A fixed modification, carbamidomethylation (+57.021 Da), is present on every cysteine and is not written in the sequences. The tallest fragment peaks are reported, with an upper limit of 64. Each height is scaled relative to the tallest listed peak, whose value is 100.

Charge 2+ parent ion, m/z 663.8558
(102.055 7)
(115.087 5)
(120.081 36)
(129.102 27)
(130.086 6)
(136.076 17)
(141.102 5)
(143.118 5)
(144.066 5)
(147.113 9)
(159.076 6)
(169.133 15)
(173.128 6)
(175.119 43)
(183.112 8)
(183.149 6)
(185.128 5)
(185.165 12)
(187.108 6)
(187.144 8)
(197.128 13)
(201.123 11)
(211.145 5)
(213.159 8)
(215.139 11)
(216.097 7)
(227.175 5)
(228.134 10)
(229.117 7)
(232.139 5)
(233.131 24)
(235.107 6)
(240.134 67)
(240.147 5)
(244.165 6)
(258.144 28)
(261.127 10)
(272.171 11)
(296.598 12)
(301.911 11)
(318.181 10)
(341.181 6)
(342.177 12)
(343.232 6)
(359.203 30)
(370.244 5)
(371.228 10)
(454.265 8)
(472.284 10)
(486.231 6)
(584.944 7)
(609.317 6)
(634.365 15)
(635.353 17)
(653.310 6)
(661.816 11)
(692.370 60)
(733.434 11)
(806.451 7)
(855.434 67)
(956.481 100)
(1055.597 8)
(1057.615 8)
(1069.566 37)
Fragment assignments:
| m/z | ion |
|---|---|
| 175.119 | y1 |
| 359.203 | y3 |
| 956.481 | y8 |
| 1069.566 | y9 |
| 159.076 | b2 |
| 258.144 | b3 |
| 371.228 | b4 |
| 342.177 | y3-NH3 |
| 240.134 | b3-H2O |
| 454.265 | b5-H2O |
| 343.232 | a4 |
| 183.149 | IP-CO internal |
| 185.165 | VI-CO internal |
| 187.108 | SV internal |
| 187.144 | IT-CO internal |
| 197.128 | IT-H2O internal |
| 211.145 | IP internal |
| 213.159 | VI internal |
| 215.139 | IT internal |
| 136.076 | immonium Y |
Ranking:
1) ASVITYGYIPSR (prob. 99%)
PTMs: none | Molecular formula: C61H95N15O18 | Intensity explained: 45% | Bond coverage: 5 of 11 | Source protein: Collagen alpha-3(VI) chain (COL6A3, A0A2B4RUX8) | Residues: 6994-7005 | Taxon: Stylophora pistillata | Precursor neutral mass: 1325.697 Da | Order not fixed by the main ion series: A1-S2, T5-I9, P10-S11

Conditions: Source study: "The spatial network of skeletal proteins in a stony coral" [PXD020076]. The sample was sourced from Stylophora pistillata. The study maps spatial protein–protein interactions among the organic matrix proteins embedded in the skeleton of the stony coral Stylophora pistillata. Cleaned, powdered skeleton was chemically cross-linked with BS3, then decalcified in EDTA, giving EDTA-soluble and EDTA-insoluble protein fractions. Cross-linked peptides were identified by tandem mass spectrometry to build interaction networks. Sample conditions: material: skeleton (cleaned skeletal powder); treatment: BS3 cross-linking; extract: EDTA-insoluble skeletal organic matrix. The enzyme used for digestion was trypsin. Measured on Q Exactive HF.